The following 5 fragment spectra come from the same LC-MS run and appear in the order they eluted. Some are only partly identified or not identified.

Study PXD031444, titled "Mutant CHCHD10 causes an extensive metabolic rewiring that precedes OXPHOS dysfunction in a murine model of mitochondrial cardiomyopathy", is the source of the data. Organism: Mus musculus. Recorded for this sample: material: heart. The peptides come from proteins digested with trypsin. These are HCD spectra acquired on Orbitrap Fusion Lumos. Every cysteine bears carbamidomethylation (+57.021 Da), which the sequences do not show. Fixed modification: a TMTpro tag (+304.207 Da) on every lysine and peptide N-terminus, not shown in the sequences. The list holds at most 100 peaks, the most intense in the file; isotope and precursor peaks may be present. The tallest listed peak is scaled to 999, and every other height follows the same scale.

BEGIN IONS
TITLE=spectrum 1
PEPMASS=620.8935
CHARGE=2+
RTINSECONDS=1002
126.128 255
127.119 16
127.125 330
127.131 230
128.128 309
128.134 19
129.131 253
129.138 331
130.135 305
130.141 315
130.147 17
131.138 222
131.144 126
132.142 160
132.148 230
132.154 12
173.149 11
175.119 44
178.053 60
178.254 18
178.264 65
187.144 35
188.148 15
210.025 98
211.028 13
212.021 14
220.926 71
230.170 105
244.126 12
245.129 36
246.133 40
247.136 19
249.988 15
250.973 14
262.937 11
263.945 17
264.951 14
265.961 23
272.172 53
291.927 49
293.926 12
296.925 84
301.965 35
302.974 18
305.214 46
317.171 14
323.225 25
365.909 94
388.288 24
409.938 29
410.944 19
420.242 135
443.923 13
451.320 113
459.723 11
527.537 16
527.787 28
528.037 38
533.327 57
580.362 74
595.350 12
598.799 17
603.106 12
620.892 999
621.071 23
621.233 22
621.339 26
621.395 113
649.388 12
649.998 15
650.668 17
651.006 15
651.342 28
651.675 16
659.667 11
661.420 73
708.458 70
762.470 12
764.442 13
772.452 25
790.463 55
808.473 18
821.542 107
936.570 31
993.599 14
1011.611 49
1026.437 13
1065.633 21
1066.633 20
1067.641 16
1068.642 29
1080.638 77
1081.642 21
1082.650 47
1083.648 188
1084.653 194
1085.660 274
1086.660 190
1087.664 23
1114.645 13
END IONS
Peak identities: nothing assigned
Sequence: no reliable match

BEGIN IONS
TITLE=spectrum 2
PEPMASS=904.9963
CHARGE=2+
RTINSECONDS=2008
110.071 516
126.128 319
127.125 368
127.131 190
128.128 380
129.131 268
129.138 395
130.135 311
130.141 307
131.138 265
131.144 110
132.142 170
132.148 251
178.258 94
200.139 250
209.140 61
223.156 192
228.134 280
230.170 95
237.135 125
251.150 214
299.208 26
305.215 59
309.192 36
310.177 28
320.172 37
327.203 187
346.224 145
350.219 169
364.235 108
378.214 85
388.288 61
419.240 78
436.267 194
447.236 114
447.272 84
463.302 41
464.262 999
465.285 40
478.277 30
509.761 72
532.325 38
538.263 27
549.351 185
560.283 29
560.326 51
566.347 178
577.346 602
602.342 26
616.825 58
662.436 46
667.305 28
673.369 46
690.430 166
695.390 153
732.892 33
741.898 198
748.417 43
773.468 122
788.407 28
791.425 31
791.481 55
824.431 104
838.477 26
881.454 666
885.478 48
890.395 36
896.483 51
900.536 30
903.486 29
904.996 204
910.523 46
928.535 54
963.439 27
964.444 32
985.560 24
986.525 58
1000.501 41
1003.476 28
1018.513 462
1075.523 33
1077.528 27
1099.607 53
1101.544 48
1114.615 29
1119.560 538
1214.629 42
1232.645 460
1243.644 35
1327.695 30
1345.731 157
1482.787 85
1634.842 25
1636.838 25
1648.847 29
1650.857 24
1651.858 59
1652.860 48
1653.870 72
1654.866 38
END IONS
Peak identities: nothing assigned
Sequence: unidentified

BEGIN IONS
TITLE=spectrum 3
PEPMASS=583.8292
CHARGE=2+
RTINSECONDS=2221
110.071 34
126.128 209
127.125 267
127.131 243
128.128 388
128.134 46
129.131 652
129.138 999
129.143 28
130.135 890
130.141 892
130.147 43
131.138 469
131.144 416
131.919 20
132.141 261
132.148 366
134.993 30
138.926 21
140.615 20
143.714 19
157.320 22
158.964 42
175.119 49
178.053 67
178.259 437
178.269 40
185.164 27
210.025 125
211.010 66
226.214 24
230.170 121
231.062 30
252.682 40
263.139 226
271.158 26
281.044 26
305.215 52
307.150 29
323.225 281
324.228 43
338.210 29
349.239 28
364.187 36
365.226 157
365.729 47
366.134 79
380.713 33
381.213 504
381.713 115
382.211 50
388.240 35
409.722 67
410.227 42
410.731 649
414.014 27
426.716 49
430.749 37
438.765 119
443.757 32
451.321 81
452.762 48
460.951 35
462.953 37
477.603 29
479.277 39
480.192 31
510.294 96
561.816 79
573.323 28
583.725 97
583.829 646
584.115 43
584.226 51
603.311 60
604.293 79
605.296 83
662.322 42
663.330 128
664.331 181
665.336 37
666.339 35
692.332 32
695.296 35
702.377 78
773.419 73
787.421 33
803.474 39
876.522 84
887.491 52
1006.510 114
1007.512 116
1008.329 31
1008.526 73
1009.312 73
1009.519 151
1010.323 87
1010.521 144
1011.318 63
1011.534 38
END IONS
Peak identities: nothing assigned
Sequence: not identified

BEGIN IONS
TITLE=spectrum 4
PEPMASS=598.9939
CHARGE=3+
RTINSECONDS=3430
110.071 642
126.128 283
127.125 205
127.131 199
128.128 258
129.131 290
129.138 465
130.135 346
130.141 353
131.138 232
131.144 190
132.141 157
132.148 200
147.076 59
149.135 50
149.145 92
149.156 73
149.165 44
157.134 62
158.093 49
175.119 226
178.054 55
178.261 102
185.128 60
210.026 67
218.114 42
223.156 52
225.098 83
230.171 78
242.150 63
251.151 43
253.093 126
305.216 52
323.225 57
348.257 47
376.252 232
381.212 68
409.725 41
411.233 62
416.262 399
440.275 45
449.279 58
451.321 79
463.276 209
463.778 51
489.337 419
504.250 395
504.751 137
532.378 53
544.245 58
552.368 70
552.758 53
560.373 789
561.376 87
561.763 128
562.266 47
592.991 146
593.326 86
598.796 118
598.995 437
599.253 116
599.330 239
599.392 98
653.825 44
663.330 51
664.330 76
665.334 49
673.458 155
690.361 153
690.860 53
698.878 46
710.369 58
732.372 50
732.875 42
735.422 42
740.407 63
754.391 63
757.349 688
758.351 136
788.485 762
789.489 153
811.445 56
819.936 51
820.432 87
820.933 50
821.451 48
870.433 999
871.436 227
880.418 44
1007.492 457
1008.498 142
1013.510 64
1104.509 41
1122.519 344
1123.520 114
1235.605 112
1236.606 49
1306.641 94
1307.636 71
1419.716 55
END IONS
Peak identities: nothing assigned
Sequence: no reliable match

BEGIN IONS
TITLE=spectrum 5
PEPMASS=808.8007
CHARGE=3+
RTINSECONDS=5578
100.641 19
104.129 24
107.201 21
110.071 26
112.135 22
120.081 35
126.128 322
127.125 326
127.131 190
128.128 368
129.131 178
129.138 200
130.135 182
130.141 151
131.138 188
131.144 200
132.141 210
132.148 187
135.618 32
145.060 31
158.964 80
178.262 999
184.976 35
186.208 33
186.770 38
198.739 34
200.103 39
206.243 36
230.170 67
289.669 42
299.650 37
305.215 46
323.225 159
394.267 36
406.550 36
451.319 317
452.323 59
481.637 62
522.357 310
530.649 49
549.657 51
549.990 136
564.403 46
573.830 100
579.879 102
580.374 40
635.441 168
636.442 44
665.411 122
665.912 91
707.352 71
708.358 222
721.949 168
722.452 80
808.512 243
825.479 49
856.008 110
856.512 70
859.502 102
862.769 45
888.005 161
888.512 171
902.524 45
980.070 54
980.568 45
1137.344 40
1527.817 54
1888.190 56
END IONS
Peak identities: nothing assigned
Sequence: no peptide assigned